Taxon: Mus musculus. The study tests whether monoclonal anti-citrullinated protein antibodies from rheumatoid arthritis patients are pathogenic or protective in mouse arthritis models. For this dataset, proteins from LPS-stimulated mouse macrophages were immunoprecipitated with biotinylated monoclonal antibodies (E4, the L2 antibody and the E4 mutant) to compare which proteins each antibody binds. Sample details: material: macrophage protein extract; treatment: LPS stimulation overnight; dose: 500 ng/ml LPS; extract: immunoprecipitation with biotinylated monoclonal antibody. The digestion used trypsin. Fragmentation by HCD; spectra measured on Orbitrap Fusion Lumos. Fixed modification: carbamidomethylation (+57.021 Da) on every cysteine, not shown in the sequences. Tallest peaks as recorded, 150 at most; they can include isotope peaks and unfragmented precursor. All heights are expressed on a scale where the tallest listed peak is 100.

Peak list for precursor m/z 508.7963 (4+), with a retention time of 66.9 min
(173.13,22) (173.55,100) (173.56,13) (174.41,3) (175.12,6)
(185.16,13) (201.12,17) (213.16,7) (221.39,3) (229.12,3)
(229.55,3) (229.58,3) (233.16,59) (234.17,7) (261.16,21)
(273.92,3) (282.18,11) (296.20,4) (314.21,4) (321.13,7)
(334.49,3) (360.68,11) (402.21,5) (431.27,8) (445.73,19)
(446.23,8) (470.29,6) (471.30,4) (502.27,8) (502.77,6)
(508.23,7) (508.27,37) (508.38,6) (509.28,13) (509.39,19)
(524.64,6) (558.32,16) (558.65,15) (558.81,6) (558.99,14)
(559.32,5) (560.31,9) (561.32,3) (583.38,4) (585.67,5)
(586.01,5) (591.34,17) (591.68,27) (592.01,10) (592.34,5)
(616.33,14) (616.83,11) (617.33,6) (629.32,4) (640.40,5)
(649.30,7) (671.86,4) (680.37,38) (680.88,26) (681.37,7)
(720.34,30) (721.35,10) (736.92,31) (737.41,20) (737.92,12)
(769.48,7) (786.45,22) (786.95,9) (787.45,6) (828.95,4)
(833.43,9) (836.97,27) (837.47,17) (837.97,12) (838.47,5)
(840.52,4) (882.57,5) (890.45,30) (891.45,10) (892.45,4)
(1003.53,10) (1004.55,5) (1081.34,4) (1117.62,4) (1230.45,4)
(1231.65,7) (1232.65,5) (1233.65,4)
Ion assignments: y1 at 175.12, y3 at 431.27, y4 at 560.31, y5 at 720.34, y5^2+ at 360.68, y6 at 833.43, y7 at 890.45, y7^2+ at 445.73, y8 at 1003.53, y8^2+ at 502.27, y10 at 1231.65, y10^2+ at 616.33, y11^2+ at 680.37, y12^2+ at 736.92, y13^2+ at 786.45, y13^3+ at 524.64, y14^2+ at 836.97, y14^3+ at 558.32, y15^3+ at 591.34, b2 at 261.16, y11-NH3^2+ at 671.86, a2 at 233.16, VT-CO internal at 173.13, LV-CO internal at 185.16, VT internal at 201.12, LV internal at 213.16, DL internal at 229.12, LVT-H2O internal at 296.20, LVT internal at 314.21, IKDL internal at 470.29, a2 isotope at 234.17, y7^2+ isotope at 446.23, IKDL internal isotope at 471.30, y8^2+ isotope at 502.77, y14^3+ isotope at 558.65, y14^3+ 2nd isotope at 558.99, y14^3+ 3rd isotope at 559.32, y4 isotope at 561.32, y15^3+ isotope at 591.68, y15^3+ 2nd isotope at 592.01, y15^3+ 3rd isotope at 592.34, y10^2+ isotope at 616.83, y10^2+ 2nd isotope at 617.33, y11^2+ isotope at 680.88, y11^2+ 2nd isotope at 681.37, y5 isotope at 721.35, y12^2+ isotope at 737.41, y12^2+ 2nd isotope at 737.92, y13^2+ isotope at 786.95, y13^2+ 2nd isotope at 787.45, y14^2+ isotope at 837.47, y14^2+ 2nd isotope at 837.97, y14^2+ 3rd isotope at 838.47, y7 isotope at 891.45, y7 2nd isotope at 892.45, y10 isotope at 1232.65, y10 2nd isotope at 1233.65
Call: FLVTVIKDLLGLCEQKR
Est. probability: 99%
Not ruled out: none in contention
PTMs: only the fixed ones | Calculated monoisotopic mass: 2031.1551 Da | Precursor error: +0.5 ppm | Explained intensity: 71% | Bonds covered: 13 of 16 | Species: Mus musculus | Precursor neutral mass: 2031.156 Da